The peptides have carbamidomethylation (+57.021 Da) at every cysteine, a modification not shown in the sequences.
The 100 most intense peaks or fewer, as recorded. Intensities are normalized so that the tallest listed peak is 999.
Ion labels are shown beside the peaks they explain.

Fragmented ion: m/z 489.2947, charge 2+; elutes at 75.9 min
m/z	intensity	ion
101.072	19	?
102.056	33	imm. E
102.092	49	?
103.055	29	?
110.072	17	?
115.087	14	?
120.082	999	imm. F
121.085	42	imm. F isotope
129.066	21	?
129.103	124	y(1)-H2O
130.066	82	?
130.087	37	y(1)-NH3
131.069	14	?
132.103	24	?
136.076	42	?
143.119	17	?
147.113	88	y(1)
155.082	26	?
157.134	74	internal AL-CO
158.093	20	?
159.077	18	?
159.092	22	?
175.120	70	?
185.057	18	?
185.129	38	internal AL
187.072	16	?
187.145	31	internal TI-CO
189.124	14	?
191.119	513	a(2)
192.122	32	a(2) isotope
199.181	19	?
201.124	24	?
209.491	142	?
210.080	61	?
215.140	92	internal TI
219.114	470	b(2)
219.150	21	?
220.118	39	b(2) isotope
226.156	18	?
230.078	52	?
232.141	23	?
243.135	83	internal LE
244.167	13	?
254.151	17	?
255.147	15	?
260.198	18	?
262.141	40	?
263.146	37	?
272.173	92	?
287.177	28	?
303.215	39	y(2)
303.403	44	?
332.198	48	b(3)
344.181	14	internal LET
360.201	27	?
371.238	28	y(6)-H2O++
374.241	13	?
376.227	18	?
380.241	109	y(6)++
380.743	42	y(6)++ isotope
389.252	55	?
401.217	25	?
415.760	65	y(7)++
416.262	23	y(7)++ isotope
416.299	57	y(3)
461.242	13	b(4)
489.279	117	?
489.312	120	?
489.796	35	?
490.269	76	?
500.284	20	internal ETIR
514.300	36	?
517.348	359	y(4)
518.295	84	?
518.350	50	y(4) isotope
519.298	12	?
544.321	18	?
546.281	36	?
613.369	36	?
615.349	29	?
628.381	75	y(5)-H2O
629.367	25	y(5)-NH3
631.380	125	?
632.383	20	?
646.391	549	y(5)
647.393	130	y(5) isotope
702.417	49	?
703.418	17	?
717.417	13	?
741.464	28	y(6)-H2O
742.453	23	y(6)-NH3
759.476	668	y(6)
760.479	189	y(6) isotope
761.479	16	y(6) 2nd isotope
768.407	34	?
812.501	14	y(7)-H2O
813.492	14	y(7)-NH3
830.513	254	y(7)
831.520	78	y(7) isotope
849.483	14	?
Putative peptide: FALETIRK
Reliability: 99%
Elemental formula: C45H76N12O12 | Monoisotopic mass: 976.5706 Da | Matched intensity: 72% | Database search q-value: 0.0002 | Stretches of unproven order: none

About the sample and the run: Sample from Drosophila melanogaster. Digestion: trypsin. Fragmentation by HCD.